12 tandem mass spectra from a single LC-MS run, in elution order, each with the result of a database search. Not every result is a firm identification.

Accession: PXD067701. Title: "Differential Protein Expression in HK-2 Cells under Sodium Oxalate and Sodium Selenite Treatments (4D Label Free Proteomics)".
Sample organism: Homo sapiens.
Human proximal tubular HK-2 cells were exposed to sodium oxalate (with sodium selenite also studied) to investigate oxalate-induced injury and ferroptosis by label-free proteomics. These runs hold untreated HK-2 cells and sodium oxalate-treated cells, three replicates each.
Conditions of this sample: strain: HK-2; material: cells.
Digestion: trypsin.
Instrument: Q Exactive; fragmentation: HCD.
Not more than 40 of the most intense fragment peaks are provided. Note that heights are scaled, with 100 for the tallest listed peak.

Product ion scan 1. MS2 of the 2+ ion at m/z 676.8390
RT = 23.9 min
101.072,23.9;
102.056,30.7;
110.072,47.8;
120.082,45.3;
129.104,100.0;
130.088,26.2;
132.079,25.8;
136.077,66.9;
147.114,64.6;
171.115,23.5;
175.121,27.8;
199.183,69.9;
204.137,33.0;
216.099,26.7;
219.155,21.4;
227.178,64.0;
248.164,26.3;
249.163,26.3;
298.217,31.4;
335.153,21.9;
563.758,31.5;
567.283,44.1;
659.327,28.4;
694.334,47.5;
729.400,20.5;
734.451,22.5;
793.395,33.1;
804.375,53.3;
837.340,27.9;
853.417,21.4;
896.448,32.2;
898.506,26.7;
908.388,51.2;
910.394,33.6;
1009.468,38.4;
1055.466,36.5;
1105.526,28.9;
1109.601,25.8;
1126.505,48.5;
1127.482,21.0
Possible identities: {"LLAFAC[Carbamidomethyl]DDKDGK": "99%"}
Precursor mass error: +14.2 ppm | Bond coverage: 6 of 11 | From protein: THO complex subunit 3 (THOC3, Q96J01) | Position in protein: 321-332 | Measured neutral mass: 1351.663 Da
Peak labels: 120.082: imm. F, 129.104: y1-18, 130.088: y1-17, 147.114: y1, 199.183: a2, 204.137: y2, 227.178: b2, 298.217: b3, 563.758: y10(2+), 837.340: y7, 908.388: y8, 1055.466: y9, 1126.505: y10

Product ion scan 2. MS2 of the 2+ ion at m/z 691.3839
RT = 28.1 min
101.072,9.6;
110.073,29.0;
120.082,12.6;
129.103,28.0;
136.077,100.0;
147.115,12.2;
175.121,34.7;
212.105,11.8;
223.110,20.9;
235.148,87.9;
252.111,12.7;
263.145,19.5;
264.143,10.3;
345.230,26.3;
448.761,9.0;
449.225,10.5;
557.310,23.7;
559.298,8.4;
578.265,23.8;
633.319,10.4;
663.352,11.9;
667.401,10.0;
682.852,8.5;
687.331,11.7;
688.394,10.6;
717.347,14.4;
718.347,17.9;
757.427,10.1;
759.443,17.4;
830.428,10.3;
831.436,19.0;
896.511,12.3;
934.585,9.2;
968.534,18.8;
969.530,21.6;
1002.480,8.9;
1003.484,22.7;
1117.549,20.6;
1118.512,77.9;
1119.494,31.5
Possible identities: {"SVEGLHAIVVSDR": "60%", "anything else": "40%"}
Measured neutral mass: 1380.753 Da
Peak labels: 110.073: imm. H, 175.121: y1, 557.310: y5-18, 682.852: precursor-17(2+), 688.394: y6, 759.443: y7, 896.511: y8

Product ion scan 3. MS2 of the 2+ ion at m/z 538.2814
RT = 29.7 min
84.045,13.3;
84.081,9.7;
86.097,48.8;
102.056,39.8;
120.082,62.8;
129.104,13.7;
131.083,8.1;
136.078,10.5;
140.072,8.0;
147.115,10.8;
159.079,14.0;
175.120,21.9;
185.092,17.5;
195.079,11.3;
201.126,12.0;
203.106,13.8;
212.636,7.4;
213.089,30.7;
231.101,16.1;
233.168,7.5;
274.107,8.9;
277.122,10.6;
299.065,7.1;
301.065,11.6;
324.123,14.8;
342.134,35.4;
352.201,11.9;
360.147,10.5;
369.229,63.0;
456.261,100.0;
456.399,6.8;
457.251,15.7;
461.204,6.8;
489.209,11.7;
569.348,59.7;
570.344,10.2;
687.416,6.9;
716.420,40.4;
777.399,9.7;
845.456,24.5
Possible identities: {"ETEFLSPPR": "99%"}
Precursor mass error: +12.7 ppm | Bond coverage: 6 of 8 | From protein: Lamina-associated polypeptide 2, isoform alpha (TMPO, P42166) | Position in protein: 419-427 | Measured neutral mass: 1074.548 Da
Peak labels: 84.045: imm. E-18, 86.097: imm. L/I, 102.056: a1, 120.082: imm. F, 175.120: y1, 201.126: internal LS, 203.106: a2, 213.089: b2-18, 231.101: b2, 277.122: internal EF, 342.134: b3-18, 352.201: y3-17, 360.147: b3, 369.229: y3, 456.261: y4, 489.209: b4-18, 569.348: y5, 716.420: y6, 845.456: y7

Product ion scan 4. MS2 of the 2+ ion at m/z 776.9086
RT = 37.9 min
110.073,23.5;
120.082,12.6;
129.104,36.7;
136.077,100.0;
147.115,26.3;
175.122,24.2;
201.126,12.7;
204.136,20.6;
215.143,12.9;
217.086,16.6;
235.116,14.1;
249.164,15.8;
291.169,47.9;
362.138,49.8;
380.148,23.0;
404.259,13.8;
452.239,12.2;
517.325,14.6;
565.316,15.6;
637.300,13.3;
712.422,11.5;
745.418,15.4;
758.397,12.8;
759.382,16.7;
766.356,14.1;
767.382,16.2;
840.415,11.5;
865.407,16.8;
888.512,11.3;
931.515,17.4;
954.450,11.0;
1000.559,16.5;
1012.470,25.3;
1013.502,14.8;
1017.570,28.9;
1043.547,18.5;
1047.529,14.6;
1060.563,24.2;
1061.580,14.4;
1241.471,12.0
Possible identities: {"DTYIENEK[Carbamyl]LISGK": "80%", "anything else": "20%"}
Measured neutral mass: 1551.803 Da
Peak labels: 129.104: y1-18, 136.077: imm. Y, 147.115: y1, 201.126: internal IS, 204.136: y2, 217.086: b2, 291.169: y3, 362.138: b3-18, 380.148: b3, 404.259: y4, 517.325: y5, 931.515: y8, 1043.547: y9-17, 1060.563: y9

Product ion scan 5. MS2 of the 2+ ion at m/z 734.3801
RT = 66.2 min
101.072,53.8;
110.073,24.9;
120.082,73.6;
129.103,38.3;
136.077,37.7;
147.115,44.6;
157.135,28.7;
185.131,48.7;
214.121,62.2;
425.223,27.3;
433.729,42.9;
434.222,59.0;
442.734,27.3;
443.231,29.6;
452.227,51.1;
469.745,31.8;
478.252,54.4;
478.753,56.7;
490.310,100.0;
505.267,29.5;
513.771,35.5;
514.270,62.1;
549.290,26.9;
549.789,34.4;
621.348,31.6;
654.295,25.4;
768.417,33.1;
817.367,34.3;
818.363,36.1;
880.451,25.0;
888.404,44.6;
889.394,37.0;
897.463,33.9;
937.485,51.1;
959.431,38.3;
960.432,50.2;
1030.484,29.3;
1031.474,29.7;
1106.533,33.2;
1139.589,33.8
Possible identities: {"LSQNQEFMPFVK": "99%"}
Precursor mass error: +15.6 ppm | Bond coverage: 6 of 11 | From protein: Glycine--tRNA ligase (GARS1, P41250) | Position in protein: 621-632 | Measured neutral mass: 1466.746 Da
Peak labels: 101.072: imm. Q, 120.082: imm. F, 129.103: y1-18, 147.115: y1, 425.223: b4-18, 443.231: b4, 490.310: y4, 621.348: y5, 768.417: y6, 880.451: y7-17, 897.463: y7, 960.432: b8-18

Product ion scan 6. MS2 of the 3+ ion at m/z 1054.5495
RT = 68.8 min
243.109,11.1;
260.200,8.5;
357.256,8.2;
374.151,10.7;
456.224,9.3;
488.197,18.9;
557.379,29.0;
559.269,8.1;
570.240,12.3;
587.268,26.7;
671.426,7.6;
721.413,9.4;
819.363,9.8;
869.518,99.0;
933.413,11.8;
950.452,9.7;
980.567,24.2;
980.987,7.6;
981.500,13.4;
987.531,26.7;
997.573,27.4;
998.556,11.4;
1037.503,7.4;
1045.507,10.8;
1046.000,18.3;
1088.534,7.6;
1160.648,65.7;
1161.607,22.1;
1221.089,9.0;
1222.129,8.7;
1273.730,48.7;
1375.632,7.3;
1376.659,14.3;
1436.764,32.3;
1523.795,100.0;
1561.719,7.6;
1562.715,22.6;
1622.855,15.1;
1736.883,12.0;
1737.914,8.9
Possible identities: none found
Measured neutral mass: 3160.627 Da

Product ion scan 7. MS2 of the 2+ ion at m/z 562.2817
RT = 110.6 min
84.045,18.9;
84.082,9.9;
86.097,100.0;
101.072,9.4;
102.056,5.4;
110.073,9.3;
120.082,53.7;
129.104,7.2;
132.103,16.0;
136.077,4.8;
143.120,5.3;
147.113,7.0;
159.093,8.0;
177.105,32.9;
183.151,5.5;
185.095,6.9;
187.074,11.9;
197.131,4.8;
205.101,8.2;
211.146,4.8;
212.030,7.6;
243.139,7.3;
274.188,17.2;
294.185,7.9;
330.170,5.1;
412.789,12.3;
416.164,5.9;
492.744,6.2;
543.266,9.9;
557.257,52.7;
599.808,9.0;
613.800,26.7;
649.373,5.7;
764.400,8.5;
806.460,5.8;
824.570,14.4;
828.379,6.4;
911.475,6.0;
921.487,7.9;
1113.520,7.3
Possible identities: {"DPFDLFDVR": "65%", "anything else": "35%"}
Measured neutral mass: 1122.549 Da
Peak labels: 86.097: imm. L/I, 120.082: imm. F, 185.095: a2, 274.188: y2, 649.373: y5, 764.400: y6, 911.475: y7

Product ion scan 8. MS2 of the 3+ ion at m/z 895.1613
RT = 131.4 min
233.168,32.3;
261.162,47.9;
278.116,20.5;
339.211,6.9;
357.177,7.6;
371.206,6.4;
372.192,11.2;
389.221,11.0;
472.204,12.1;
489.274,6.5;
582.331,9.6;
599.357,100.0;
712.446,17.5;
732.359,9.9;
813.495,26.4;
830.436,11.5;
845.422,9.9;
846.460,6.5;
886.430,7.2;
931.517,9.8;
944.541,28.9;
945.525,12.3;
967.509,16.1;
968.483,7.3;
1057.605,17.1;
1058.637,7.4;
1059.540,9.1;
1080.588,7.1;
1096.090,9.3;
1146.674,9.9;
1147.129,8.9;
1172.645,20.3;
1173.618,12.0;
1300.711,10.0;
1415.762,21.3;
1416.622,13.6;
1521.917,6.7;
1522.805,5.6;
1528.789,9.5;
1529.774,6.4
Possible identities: {"YNLTGSNAGLAVSLQLLHGDIEQIR picked at isotope +1": "90%"}
Bond coverage: 7 of 24 | From protein: Dedicator of cytokinesis protein 4 (DOCK4, Q8N1I0) | Position in protein: 348-372 | Measured neutral mass: 2682.462 Da (M+1 peak)
Peak labels: 278.116: b2, 830.436: y7, 846.460: y15(2+), 931.517: y17(2+), 967.509: y8, 1080.588: y9, 1096.090: y21(2+)

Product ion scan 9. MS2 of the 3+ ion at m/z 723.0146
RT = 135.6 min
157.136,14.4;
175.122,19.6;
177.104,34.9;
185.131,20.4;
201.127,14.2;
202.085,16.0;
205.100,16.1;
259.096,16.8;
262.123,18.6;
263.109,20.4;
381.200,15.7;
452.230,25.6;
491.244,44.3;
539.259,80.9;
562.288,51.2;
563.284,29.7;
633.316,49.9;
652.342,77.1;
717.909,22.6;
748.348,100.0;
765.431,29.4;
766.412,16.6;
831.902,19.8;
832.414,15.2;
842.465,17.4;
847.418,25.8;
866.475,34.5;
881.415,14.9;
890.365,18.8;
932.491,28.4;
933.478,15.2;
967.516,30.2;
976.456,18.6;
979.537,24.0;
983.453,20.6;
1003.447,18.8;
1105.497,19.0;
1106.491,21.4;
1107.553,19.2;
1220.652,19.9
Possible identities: {"FDFELSSQDMTTLLSYNR": "90%"}
Precursor mass error: +12.9 ppm | Bond coverage: 7 of 17 | From protein: Aldo-keto reductase family 1 member B1 (AKR1B1, P15121) | Position in protein: 277-294 | Measured neutral mass: 2166.022 Da
Peak labels: 175.122: y1, 452.230: y3, 539.259: y4, 652.342: y5, 765.431: y6, 866.475: y7, 967.516: y8

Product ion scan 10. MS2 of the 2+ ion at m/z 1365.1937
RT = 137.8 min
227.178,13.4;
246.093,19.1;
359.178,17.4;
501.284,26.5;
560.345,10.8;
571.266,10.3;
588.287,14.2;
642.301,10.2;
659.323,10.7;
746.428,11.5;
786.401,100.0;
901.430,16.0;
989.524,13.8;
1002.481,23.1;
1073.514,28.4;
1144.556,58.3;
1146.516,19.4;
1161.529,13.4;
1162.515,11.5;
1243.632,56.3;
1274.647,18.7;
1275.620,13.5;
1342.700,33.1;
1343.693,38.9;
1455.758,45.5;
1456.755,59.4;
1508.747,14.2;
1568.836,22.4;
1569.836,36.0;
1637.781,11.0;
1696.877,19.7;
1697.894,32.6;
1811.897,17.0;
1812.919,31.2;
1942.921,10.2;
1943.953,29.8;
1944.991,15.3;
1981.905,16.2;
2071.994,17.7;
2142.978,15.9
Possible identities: {"ILMYDITNEESFNAVQDWATQIK": "60%", "anything else": "40%"}
Measured neutral mass: 2728.373 Da
Peak labels: 227.178: b2, 560.345: y5, 746.428: y6, 989.524: y8

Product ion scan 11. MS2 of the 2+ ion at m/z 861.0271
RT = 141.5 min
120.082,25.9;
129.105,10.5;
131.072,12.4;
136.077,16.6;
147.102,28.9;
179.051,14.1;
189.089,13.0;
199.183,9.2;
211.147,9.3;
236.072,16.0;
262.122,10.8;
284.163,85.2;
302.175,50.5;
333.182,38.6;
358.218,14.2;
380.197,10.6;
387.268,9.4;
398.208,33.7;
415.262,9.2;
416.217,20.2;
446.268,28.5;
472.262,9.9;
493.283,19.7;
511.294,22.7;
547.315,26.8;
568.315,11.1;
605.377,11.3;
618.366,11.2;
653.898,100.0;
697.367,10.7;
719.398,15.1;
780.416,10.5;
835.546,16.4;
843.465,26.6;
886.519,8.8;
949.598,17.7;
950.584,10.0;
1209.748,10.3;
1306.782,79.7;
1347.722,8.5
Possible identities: {"TSLIPPILTTLVNPNK": "60%", "anything else": "40%"}
Measured neutral mass: 1720.040 Da
Peak labels: 129.105: y1-18, 189.089: b2, 284.163: b3-18, 302.175: b3, 387.268: a4, 415.262: b4, 472.262: y4, 605.377: y11(2+), 653.898: y12(2+), 835.546: b8, 1306.782: y12

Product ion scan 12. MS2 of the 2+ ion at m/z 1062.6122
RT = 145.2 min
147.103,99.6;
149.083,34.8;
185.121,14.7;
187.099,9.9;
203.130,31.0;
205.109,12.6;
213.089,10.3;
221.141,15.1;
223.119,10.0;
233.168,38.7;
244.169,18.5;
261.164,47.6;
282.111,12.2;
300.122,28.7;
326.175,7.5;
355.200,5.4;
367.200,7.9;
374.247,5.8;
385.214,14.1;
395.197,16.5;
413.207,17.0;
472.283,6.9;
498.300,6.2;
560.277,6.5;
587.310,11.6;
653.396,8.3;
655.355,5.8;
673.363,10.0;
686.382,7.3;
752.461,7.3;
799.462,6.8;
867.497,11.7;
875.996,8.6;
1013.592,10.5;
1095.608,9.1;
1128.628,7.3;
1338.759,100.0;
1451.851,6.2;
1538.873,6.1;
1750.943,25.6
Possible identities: {"FILPDSLPLDTLLVDVEPK": "99%"}
Precursor mass error: +15.7 ppm | Bond coverage: 12 of 18 | From protein: Small nuclear ribonucleoprotein Sm D1 (SNRPD1, P62314) | Position in protein: 68-86 | Measured neutral mass: 2123.210 Da
Peak labels: 213.089: internal PD, 233.168: a2, 244.169: y2, 261.164: b2, 282.111: internal PDS-18, 300.122: internal PDS, 326.175: internal LPD, 355.200: y3-18, 374.247: b3, 413.207: internal LPDS, 472.283: y4, 498.300: y9-18(2+), 587.310: y5, 653.396: internal PLDTLL, 655.355: b6-18, 673.363: b6, 686.382: y6, 799.462: y7, 875.996: y16(2+), 1013.592: y9, 1128.628: y10, 1338.759: y12, 1451.851: y13, 1538.873: y14, 1750.943: y16